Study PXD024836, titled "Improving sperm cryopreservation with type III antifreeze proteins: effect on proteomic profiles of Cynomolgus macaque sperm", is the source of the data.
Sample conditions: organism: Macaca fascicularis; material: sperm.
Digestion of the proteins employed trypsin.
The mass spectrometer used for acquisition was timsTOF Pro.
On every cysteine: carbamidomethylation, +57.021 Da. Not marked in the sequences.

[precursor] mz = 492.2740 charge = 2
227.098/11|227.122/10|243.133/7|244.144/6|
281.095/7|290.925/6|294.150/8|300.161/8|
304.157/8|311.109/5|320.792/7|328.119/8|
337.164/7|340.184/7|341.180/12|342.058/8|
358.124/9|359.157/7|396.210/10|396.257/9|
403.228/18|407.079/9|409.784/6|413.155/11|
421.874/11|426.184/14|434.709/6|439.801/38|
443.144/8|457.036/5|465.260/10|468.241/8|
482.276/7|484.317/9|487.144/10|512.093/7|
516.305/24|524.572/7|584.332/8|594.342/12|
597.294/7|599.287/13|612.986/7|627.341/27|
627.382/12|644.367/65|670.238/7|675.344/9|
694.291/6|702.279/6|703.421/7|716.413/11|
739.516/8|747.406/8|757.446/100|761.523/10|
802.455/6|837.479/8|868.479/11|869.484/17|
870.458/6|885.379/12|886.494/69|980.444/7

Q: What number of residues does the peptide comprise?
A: The peptide is 8 residues long.

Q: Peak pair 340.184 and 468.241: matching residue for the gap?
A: The gap amounts to 128.057; the matching residue is glutamine (Q) at residue mass 128.059.

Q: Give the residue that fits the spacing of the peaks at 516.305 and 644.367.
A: The gap amounts to 128.062; the matching residue is glutamine (Q) at residue mass 128.059.

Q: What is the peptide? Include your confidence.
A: PELQLVER (0.99)

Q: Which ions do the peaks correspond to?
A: 304.157: y2; 403.228: y3; 516.305: y4; 644.367: y5; 757.446: y6; 886.494: y7; 227.098: b2; 340.184: b3; 468.241: b4; 627.341: y5-NH3; 868.479: y7-H2O; 869.484: y7-NH3; 243.133: int(EL)

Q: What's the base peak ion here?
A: The ion observed at m/z 757.446 is y6. It represents the last 6 residues (LQLVER), charge 1+.

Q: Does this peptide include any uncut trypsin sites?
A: No missed sites.

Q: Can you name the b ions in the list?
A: b2, b3 and b4.

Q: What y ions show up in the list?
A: y2, y3, y4, y5, y6 and y7.